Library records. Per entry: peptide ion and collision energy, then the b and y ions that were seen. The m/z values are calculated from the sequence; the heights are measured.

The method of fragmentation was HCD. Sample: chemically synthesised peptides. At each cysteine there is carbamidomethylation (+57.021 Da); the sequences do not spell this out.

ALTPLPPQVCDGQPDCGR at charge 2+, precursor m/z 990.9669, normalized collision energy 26
<peaks>
185.1284, 3 b2
286.1761, 4 b3
383.2289, 2 b4
392.1711, 4 y3
496.3130, 9 b5
593.3657, 2 b6
604.2508, 10 y5
743.3141, 100 y13^2
789.3308, 4 y7
848.3825, 40 y15^2
898.9064, 17 y16^2
917.5455, 2 b9
1064.3884, 3 y9
1163.4568, 2 y10
1377.6831, 3 b13
1388.5681, 4 y12
1485.6210, 19 y13
1695.7578, 1 y15
</peaks>

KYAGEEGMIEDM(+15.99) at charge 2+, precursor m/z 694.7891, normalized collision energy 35
<peaks>
166.0532, 100 y1
281.0802, 82 y2
292.1656, 3 b2
363.2027, 6 b3
410.1228, 7 y3
420.2242, 2 b4
523.2068, 5 y4
549.2667, 9 b5
678.3093, 9 b6
735.3308, 9 b7
866.3713, 33 b8
979.4553, 16 b9
1108.4979, 7 b10
1223.5249, 5 b11
</peaks>

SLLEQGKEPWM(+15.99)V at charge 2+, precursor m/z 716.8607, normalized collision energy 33
<peaks>
118.0863, 1 y1
201.1234, 100 b2
265.1216, 35 y2
314.2074, 27 b3
443.2500, 11 b4
451.2010, 10 y3
495.7393, 1 y8^2
548.2537, 61 y4
571.3086, 3 b5
584.8035, 4 b10^2
677.2963, 4 y5
805.3913, 6 y6
862.4128, 32 y7
885.4677, 20 b8
982.5204, 4 b9
990.4713, 15 y8
1119.5139, 16 y9
1168.5997, 9 b10
1232.5980, 5 y10
</peaks>

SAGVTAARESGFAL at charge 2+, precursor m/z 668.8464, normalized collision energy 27
<peaks>
132.1019, 19 y1
159.0764, 22 b2
203.1390, 56 y2
216.0979, 59 b3
315.1663, 39 b4
350.2074, 4 y3
407.2289, 3 y4
416.2140, 11 b5
465.7356, 2 b10^2
487.2511, 6 b6
494.2463, 8 b11^2
511.7669, 2 y10^2
558.2882, 2 b7
567.7805, 15 b12^2
589.8118, 3 y12^2
603.2991, 14 b13^2
623.3035, 1 y6
714.3893, 6 b8
779.4046, 9 y7
843.4319, 6 b9
850.4418, 24 y8
921.4789, 32 y9
930.4639, 11 b10
987.4854, 22 b11
1022.5266, 100 y10
1121.5950, 3 y11
1134.5538, 36 b12
1178.6165, 16 y12
1205.5909, 11 b13
</peaks>

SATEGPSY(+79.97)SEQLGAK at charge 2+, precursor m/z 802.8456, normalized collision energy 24
<peaks>
147.1128, 5 y1
159.0764, 4 b2
260.1241, 6 b3
275.1714, 19 y3
388.2554, 11 y4
389.1667, 11 b4
446.1881, 18 b5
516.3140, 4 y5
580.2552, 49 y10^2
608.7659, 68 y11^2
645.3566, 3 y6
673.2872, 49 y12^2
723.8110, 100 y13^2
732.3887, 18 y7
873.3026, 5 b8
975.4183, 4 y8
1159.5031, 85 y10
1216.5245, 95 y11
1330.5199, 5 b12
1345.5671, 3 y12
1387.5414, 3 b13
</peaks>

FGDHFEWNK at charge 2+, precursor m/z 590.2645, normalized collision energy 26
<peaks>
147.1128, 57 y1
205.0972, 9 b2
261.1557, 51 y2
320.1241, 17 b3
430.7061, 70 y6^2
447.2350, 45 y3
457.1830, 46 b4
460.1903, 5 b7^2
488.2196, 46 y7^2
516.7303, 100 y8^2
576.2776, 52 y4
604.2514, 42 b5
723.3461, 73 y5
733.2940, 88 b6
860.4050, 28 y6
919.3734, 72 b7
975.4319, 11 y7
1032.4534, 18 y8
1033.4163, 64 b8
</peaks>

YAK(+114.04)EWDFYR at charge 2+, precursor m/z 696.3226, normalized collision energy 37
<peaks>
175.1190, 33 y1
235.1077, 12 b2
338.1823, 13 y2
477.2456, 23 b3
485.2507, 59 y3
600.2776, 31 y4
786.3569, 79 y5
915.3995, 100 y6
1157.5375, 33 y7
1228.5746, 16 y8
</peaks>

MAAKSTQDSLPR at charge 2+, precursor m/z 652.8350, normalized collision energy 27
<peaks>
203.0849, 20 b2
272.1717, 20 y2
274.1220, 20 b3
402.2169, 13 b4
472.2878, 33 y4
489.2490, 7 b5
516.2776, 40 y9^2
551.7962, 67 y10^2
587.3148, 33 y5
715.3734, 7 y6
816.4210, 33 y7
833.3822, 20 b8
903.4531, 100 y8
1031.5480, 13 y9
1033.4983, 7 b10
1102.5851, 13 y10
</peaks>

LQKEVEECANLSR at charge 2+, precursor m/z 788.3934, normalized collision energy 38
<peaks>
175.1190, 22 y1
242.1499, 34 b2
262.1510, 12 y2
370.2449, 3 b3
375.2350, 8 y3
489.2780, 11 y4
499.2875, 24 b4
560.3151, 15 y5
598.3559, 4 b5
667.8221, 18 y11^2
720.3458, 43 y6
849.3883, 57 y7
978.4309, 88 y8
1077.4994, 100 y9
1206.5419, 94 y10
1334.6368, 58 y11
</peaks>